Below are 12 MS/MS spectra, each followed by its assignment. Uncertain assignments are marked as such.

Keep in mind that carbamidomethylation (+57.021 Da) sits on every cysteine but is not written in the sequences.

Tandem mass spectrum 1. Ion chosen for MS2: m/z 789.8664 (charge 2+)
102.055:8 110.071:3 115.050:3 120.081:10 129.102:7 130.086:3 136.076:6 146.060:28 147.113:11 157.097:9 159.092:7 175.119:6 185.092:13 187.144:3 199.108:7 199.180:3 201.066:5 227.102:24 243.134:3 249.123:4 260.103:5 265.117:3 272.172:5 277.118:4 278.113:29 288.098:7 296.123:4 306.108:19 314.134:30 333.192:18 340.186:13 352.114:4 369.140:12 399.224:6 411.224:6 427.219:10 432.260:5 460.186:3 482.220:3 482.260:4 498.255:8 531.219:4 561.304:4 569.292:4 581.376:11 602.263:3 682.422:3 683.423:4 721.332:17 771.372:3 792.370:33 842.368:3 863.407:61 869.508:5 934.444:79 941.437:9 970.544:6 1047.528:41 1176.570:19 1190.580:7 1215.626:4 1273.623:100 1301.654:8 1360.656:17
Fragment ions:
* 102.06 = imm E
* 129.10 = y(1)-H2O
* 130.09 = y(1)-NH3
* 147.11 = y(1)
* 157.10 = SP-CO internal
* 159.09 = imm W
* 185.09 = SP internal
* 199.11 = PE-CO internal
* 227.10 = PE internal
* 243.13 = EL internal
* 278.11 = a(2)
* 288.10 = b(2)-H2O
* 296.12 = SPE-H2O internal
* 306.11 = b(2)
* 314.13 = SPE internal
* 333.19 = y(2)
* 340.19 = PEL internal
* 411.22 = PELA internal
* 427.22 = SPEL internal
* 432.26 = y(3)
* 460.19 = ACEV internal
* 482.26 = PELAA internal
* 561.30 = y(4)
* 721.33 = y(5)
* 792.37 = y(6)
* 863.41 = y(7)
* 934.44 = y(8)
* 1047.53 = y(9)
* 1176.57 = y(10)
* 1273.62 = y(11)
* 1360.66 = y(12)
Shortlist:
1. W[+31.9898]SPELAAACEVWK: 90%
Error: -0.1 ppm; Backbone bonds with an ion: 12 of 12; Measured neutral mass: 1577.718 Da; Stretches of unproven order: none

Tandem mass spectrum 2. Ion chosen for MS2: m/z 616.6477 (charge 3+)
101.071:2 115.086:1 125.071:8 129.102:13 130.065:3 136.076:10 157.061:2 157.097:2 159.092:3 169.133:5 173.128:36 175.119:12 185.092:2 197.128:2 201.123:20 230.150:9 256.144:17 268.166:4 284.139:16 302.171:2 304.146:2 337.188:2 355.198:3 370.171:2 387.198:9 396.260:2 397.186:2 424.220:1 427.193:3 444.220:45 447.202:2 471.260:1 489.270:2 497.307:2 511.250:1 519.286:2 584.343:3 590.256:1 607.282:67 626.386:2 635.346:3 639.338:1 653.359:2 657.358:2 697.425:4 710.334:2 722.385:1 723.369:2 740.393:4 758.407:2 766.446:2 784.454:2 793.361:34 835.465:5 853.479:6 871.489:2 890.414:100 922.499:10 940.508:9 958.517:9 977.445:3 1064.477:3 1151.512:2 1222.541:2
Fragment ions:
* 136.08 = imm Y
* 157.10 = SP-CO internal
* 159.09 = imm W
* 169.13 = PV-CO internal
* 173.13 = a(2)
* 175.12 = y(1)
* 185.09 = SP internal
* 197.13 = PV internal
* 201.12 = b(2)
* 230.15 = TK internal
* 256.14 = PW-CO internal
* 268.17 = PVA internal
* 284.14 = PW internal
* 302.17 = b(3)
* 304.15 = y(5)++
* 355.20 = PVAS internal
* 370.17 = y(3)-NH3
* 387.20 = y(3)
* 396.26 = KPVA internal
* 397.19 = y(6)++
* 427.19 = y(4)-NH3
* 444.22 = y(4)
* 447.20 = PWY internal
* 519.29 = b(11)-H2O++
* 590.26 = y(5)-NH3
* 607.28 = y(5)
* 626.39 = b(6)
* 697.43 = b(7)
* 766.45 = b(8)-H2O
* 784.45 = b(8)
* 793.36 = y(6)
* 853.48 = b(9)-H2O
* 871.49 = b(9)
* 890.41 = y(7)
* 940.51 = b(10)-H2O
* 958.52 = b(10)
* 977.45 = y(8)
* 1064.48 = y(9)
* 1151.51 = y(10)
* 1222.54 = y(11)
Shortlist:
1. TVTKPVASSSPWYGPDR: 75%
Measured neutral mass: 1846.921 Da

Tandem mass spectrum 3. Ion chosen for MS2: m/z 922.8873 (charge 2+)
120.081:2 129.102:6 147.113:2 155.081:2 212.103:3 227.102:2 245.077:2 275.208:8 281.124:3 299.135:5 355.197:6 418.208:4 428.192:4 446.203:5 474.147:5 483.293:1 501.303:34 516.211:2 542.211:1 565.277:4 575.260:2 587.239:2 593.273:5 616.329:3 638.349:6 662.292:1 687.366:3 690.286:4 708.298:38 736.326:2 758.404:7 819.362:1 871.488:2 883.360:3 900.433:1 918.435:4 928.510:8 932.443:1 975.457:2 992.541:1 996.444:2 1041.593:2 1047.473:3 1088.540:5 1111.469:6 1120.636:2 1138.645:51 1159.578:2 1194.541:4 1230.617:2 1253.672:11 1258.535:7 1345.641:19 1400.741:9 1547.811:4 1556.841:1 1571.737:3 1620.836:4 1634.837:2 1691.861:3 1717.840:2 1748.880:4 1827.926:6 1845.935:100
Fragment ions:
* 120.08 = imm F
* 245.08 = b(2)
* 474.15 = b(4)
* 736.33 = y(5)
* 819.36 = y(6)-CH4SO
* 883.36 = y(6)
* 932.44 = y(7)-CH4SO
* 996.44 = y(7)
* 1047.47 = y(8)-CH4SO
* 1111.47 = y(8)
* 1194.54 = y(9)-CH4SO
* 1258.54 = y(9)
Shortlist:
1. DENDLFDIM[+15.9949]DDW[+31.9898]LR: 35%
Measured neutral mass: 1843.760 Da

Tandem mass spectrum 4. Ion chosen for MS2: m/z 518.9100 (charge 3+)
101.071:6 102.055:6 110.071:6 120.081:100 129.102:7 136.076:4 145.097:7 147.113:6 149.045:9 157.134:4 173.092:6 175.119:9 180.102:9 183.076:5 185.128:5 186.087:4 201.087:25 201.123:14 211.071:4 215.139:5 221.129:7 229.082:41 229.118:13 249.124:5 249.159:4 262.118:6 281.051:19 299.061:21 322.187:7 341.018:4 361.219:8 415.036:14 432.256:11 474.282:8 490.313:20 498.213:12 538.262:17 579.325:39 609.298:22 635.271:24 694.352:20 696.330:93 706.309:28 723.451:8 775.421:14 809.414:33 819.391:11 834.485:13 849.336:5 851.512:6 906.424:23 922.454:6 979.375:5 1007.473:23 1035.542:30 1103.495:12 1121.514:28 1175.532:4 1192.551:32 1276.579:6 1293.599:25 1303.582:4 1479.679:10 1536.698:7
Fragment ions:
* 110.07 = imm H
* 120.08 = imm F
* 136.08 = imm Y
* 175.12 = y(1)
* 262.12 = b(3)
* 322.19 = LAH internal
* 498.21 = y(3)
* 635.27 = y(4)
* 706.31 = y(5)
* 819.39 = y(6)
* 906.42 = y(7)
* 1007.47 = y(8)
* 1103.50 = y(9)-H2O
* 1121.51 = y(9)
* 1175.53 = y(10)-NH3
* 1192.55 = y(10)
* 1276.58 = y(11)-NH3
* 1293.60 = y(11)
* 1479.68 = y(13)-H2O
Shortlist:
1. GGFTANTSLAHYCR: 99%
Error: +2.4 ppm; Backbone bonds with an ion: 10 of 13; Measured neutral mass: 1553.708 Da; Stretches of unproven order: G1-F3, Y12-C13

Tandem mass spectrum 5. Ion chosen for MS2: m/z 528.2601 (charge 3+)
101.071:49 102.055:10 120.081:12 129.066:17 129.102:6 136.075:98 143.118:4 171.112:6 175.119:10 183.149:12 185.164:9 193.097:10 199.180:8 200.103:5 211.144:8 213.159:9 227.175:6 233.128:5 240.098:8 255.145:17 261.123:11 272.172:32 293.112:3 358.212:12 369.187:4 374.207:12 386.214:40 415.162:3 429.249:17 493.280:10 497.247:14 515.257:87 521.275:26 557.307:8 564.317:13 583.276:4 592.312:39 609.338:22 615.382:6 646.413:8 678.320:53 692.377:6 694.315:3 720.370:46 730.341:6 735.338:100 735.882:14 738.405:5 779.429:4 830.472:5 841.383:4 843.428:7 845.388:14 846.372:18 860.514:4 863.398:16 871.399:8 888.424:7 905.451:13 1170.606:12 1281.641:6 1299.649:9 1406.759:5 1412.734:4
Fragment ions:
* 101.07 = imm Q
* 102.06 = imm E
* 120.08 = imm F
* 136.08 = imm Y
* 175.12 = y(1)
* 183.15 = PI-CO internal
* 200.10 = AQ internal
* 211.14 = PI internal
* 233.13 = a(2)
* 255.15 = y(2)-NH3
* 261.12 = b(2)
* 272.17 = y(2)
* 293.11 = YE internal
* 358.21 = PIF internal
* 369.19 = y(3)-NH3
* 374.21 = b(3)
* 386.21 = y(3)
* 429.25 = PIFA internal
* 493.28 = a(4)
* 497.25 = y(4)-H2O
* 515.26 = y(4)
* 521.28 = b(4)
* 557.31 = PIFAQ internal
* 564.32 = a(5)
* 592.31 = b(5)
* 678.32 = y(5)
* 692.38 = a(6)
* 720.37 = b(6)
* 735.34 = y(6)
* 845.39 = y(7)-H2O
* 846.37 = y(7)-NH3
* 863.40 = y(7)
* 888.42 = b(8)-NH3
* 905.45 = b(8)
Shortlist:
1. YPIFAQQGYENPR: 98%
Error: +0.6 ppm; Backbone bonds with an ion: 11 of 12; Measured neutral mass: 1581.758 Da; Stretches of unproven order: Y1-P2

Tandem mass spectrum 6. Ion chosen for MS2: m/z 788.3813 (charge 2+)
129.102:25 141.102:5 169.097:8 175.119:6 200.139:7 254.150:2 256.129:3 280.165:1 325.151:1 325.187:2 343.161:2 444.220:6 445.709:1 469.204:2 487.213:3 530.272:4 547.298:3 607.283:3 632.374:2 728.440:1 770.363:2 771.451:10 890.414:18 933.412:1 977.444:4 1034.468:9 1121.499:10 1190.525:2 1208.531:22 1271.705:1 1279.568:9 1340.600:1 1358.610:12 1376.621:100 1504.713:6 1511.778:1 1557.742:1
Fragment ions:
* 141.10 = PA-CO internal
* 169.10 = PA internal
* 175.12 = y(1)
* 200.14 = b(2)
* 256.13 = PAS internal
* 280.17 = b(3)-NH3
* 343.16 = PASS internal
* 444.22 = y(4)
* 445.71 = y(7)++
* 487.21 = PASSGS internal
* 607.28 = y(5)
* 890.41 = y(7)
* 977.44 = y(8)
* 1034.47 = y(9)
* 1121.50 = y(10)
* 1190.53 = y(11)-H2O
* 1208.53 = y(11)
* 1279.57 = y(12)
* 1358.61 = y(13)-H2O
* 1376.62 = y(13)
* 1504.71 = y(14)
Shortlist:
1. AKPASSGSPWYGPDR: 75%
Measured neutral mass: 1574.748 Da

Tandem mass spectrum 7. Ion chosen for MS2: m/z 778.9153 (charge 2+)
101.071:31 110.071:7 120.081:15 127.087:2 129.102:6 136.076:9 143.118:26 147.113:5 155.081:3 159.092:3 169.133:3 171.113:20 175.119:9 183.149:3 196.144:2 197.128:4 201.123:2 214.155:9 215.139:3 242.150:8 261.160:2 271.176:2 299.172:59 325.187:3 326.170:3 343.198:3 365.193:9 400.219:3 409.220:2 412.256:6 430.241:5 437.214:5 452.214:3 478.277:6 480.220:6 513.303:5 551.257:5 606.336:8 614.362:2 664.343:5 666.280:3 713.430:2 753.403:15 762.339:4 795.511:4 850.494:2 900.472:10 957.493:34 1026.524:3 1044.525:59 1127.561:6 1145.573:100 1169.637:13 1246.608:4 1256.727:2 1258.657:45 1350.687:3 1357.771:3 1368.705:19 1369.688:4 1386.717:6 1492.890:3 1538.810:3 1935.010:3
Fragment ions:
* 101.07 = imm Q
* 120.08 = imm F
* 143.12 = a(2)
* 159.09 = imm W
* 171.11 = b(2)
* 175.12 = y(1)
* 197.13 = IT-H2O internal
* 214.16 = IQ-CO internal
* 215.14 = IT internal
* 242.15 = IQ internal
* 271.18 = a(3)
* 299.17 = b(3)
* 325.19 = QIT-H2O internal
* 343.20 = QIT internal
* 365.19 = y(2)
* 412.26 = b(4)
* 478.28 = y(3)
* 480.22 = GFFQ internal
* 513.30 = b(5)
* 606.34 = y(4)
* 753.40 = y(5)
* 900.47 = y(6)
* 957.49 = y(7)
* 1026.52 = y(8)-H2O
* 1044.53 = y(8)
* 1127.56 = y(9)-H2O
* 1145.57 = y(9)
* 1258.66 = y(10)
* 1368.71 = y(11)-H2O
* 1369.69 = y(11)-NH3
* 1386.72 = y(11)
Shortlist:
1. GIQITSGFFQIW[+3.9949]R: 90%
Error: +0.9 ppm; Backbone bonds with an ion: 11 of 12; Measured neutral mass: 1555.816 Da; Stretches of unproven order: G1-I2

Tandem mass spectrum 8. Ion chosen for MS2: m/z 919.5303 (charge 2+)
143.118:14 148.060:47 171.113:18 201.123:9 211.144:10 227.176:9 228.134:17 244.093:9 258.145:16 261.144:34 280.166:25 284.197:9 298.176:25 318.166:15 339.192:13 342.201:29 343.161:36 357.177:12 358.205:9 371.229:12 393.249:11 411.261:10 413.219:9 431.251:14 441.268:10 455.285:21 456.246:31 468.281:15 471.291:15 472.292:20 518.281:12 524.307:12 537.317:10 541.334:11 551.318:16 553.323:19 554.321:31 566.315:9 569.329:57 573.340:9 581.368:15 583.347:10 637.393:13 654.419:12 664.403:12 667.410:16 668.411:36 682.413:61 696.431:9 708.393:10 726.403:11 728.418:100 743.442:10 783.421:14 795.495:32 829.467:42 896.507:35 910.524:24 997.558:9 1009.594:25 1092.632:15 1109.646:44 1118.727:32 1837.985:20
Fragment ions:
* 143.12 = LG-CO internal
* 148.06 = y(1)
* 171.11 = LG internal
* 201.12 = VT internal
* 211.14 = PL internal
* 227.18 = LL internal
* 228.13 = b(2)
* 244.09 = QD internal
* 258.15 = SLG internal
* 261.14 = y(2)
* 280.17 = VTP-H2O internal
* 284.20 = LGL internal
* 298.18 = VTP internal
* 318.17 = y(3)
* 342.20 = DLL internal
* 343.16 = b(3)
* 357.18 = QDL internal
* 371.23 = LSLG internal
* 411.26 = VTPL internal
* 431.25 = y(4)
* 441.27 = LLDV internal
* 455.29 = DLLL internal
* 456.25 = b(4)
* 468.28 = PLSLG internal
* 518.28 = y(5)
* 541.33 = a(5)
* 551.32 = b(5)-H2O
* 569.33 = b(5)
* 581.37 = PLSLGL internal
* 654.42 = a(6)
* 664.40 = b(6)-H2O
* 682.41 = b(6)
* 728.42 = y(7)
* 795.50 = b(7)
* 829.47 = y(8)
* 910.52 = b(8)
* 1009.59 = b(9)
* 1092.63 = b(10)-H2O
Shortlist:
1. VQDLLLLDVTPLSLGLE: 99%
Error: +0.7 ppm; Backbone bonds with an ion: 14 of 16; Measured neutral mass: 1837.046 Da; Stretches of unproven order: V1-Q2, P11-L12

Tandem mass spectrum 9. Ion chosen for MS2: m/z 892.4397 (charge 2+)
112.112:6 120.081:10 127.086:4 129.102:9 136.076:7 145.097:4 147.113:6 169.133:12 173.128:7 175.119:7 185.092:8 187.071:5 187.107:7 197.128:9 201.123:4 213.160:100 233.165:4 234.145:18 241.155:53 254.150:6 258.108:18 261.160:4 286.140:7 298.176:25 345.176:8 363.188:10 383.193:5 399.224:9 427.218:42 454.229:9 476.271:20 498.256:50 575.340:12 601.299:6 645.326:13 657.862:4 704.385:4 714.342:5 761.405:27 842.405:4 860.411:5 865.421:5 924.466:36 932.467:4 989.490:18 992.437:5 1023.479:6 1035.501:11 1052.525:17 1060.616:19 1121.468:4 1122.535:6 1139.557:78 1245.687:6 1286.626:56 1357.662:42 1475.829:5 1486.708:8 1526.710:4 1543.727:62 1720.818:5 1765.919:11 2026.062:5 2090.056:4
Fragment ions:
* 120.08 = imm F
* 129.10 = y(1)-H2O
* 136.08 = imm Y
* 147.11 = y(1)
* 187.07 = GE internal
* 213.16 = a(2)
* 234.15 = y(2)
* 241.16 = b(2)
* 258.11 = GEA internal
* 286.14 = GEV internal
* 298.18 = b(3)
* 345.18 = y(3)-H2O
* 363.19 = y(3)
* 399.22 = a(4)
* 427.22 = b(4)
* 454.23 = y(8)-NH3++
* 476.27 = y(4)
* 498.26 = b(5)
* 575.34 = y(5)
* 645.33 = b(6)
* 704.39 = y(6)
* 714.34 = b(7)-H2O
* 761.41 = y(7)
* 842.41 = b(8)-H2O
* 860.41 = b(8)
* 924.47 = y(8)
* 1023.48 = b(9)
* 1035.50 = y(9)-NH3
* 1052.53 = y(9)
* 1122.54 = y(10)-NH3
* 1139.56 = y(10)
* 1286.63 = y(11)
* 1357.66 = y(12)
* 1486.71 = y(13)
* 1526.71 = y(14)-NH3
* 1543.73 = y(14)
Shortlist:
1. [+26.0157]-TLGEAFSQYGEVLESK: 85%
Error: -1.5 ppm; Backbone bonds with an ion: 14 of 15; Measured neutral mass: 1782.865 Da; Stretches of unproven order: T1-L2

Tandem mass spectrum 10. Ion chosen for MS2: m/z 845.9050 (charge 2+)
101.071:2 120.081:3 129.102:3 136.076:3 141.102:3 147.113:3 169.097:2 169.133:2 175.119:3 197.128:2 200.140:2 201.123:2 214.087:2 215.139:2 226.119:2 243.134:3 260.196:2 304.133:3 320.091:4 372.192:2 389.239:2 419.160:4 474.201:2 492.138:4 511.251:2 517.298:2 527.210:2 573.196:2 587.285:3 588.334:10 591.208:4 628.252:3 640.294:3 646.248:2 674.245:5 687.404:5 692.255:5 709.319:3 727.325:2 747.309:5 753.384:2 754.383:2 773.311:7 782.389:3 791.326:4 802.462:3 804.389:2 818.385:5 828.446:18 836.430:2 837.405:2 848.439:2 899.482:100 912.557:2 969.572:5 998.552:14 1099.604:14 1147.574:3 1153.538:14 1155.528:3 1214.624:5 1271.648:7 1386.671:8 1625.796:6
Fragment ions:
* 101.07 = imm Q
* 129.10 = a(2)
* 147.11 = y(1)
* 169.13 = VP-CO internal
* 197.13 = VP internal
* 201.12 = TV internal
* 215.14 = EI-CO internal
* 243.13 = EI internal
* 260.20 = y(2)
* 304.13 = b(3)
* 320.09 = GM[+15.9949]D internal
* 389.24 = y(3)
* 419.16 = b(4)
* 511.25 = PDVAQ internal
* 517.30 = y(4)
* 527.21 = b(6)-CH4SO
* 573.20 = b(6)-H2O
* 588.33 = y(5)
* 591.21 = b(6)
* 640.29 = PDVAQE internal
* 674.25 = b(7)-H2O
* 687.40 = y(6)
* 692.26 = b(7)
* 727.33 = b(8)-CH4SO
* 773.31 = b(8)-H2O
* 791.33 = b(8)
* 899.48 = y(8)
* 998.55 = y(9)
* 1099.60 = y(10)
* 1214.62 = y(11)
* 1271.65 = y(12)
* 1386.67 = y(13)
Shortlist:
1. VGM[+15.9949]DGDTVPDVAQEIK selected as M+1: 99%
Backbone bonds with an ion: 12 of 15; Measured neutral mass: 1689.795 Da (M+1 peak); Stretches of unproven order: V1-M3, P9-D10

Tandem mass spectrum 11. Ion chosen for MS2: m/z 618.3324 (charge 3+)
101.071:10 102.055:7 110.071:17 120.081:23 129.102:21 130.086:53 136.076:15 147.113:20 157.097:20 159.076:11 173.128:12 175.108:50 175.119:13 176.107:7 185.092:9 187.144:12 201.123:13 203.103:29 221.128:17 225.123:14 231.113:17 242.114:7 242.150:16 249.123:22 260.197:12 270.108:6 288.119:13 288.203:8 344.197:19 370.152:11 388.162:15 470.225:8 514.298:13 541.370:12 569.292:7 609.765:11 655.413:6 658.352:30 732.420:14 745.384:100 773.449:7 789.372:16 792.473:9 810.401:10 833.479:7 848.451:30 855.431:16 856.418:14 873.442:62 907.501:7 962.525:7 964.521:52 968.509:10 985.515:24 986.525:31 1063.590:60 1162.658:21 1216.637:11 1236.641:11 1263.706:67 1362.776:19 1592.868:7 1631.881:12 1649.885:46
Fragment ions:
* 102.06 = imm E
* 110.07 = imm H
* 129.10 = y(1)-H2O
* 130.09 = y(1)-NH3
* 147.11 = y(1)
* 157.10 = VG internal
* 159.08 = TG internal
* 173.13 = TV-CO internal
* 175.11 = a(2)
* 185.09 = b(2)-H2O
* 187.14 = y(3)++
* 201.12 = TV internal
* 203.10 = b(2)
* 242.11 = b(3)-H2O
* 260.20 = y(2)
* 270.11 = TGE-H2O internal
* 288.12 = TGE internal
* 541.37 = y(5)
* 655.41 = y(6)
* 732.42 = y(14)++
* 792.47 = y(7)
* 907.50 = y(8)
* 964.52 = y(9)
* 1063.59 = y(10)
* 1162.66 = y(11)
* 1263.71 = y(12)
* 1362.78 = y(13)
* 1592.87 = y(15)
* 1631.88 = y(16)-H2O
* 1649.89 = y(16)
Shortlist:
1. TTGETVTVVGDHNPALLK selected as M+1: 99%
Backbone bonds with an ion: 15 of 17; Measured neutral mass: 1851.975 Da (M+1 peak); Stretches of unproven order: P14-A15

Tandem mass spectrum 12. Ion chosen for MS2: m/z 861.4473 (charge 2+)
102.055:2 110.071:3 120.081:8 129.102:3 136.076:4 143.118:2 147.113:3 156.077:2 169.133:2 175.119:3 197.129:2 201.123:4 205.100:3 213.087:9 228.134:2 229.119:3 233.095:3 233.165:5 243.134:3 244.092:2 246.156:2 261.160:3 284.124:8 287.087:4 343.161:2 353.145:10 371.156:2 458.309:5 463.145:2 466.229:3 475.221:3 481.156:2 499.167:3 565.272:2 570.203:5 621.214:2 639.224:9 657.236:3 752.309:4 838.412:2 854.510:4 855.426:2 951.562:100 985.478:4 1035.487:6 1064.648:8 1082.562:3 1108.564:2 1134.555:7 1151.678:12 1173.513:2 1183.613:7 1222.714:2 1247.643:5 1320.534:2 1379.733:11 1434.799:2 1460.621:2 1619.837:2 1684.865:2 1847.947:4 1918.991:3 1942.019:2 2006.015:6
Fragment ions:
* 110.07 = imm H
* 156.08 = y(1)
* 228.13 = b(3)
* 343.16 = b(4)
* 1082.56 = y(10)
* 1183.61 = y(11)
* 1379.73 = y(13)
Shortlist:
1. GGLDPVTGGLWLTDIAH: 85%
Error: +0.9 ppm; Backbone bonds with an ion: 5 of 16; Measured neutral mass: 1720.880 Da; Stretches of unproven order: G1-L3, P5-V6, G8-A16

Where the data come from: The sample originates from Nicotiana benthamiana. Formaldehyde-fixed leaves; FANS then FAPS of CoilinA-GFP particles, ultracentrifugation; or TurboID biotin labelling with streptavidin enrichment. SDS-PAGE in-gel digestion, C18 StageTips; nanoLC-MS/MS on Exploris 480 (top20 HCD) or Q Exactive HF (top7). Digestion enzyme: trypsin. Fragment m/z values are singly charged equivalents where a charge could be assigned, and as recorded otherwise.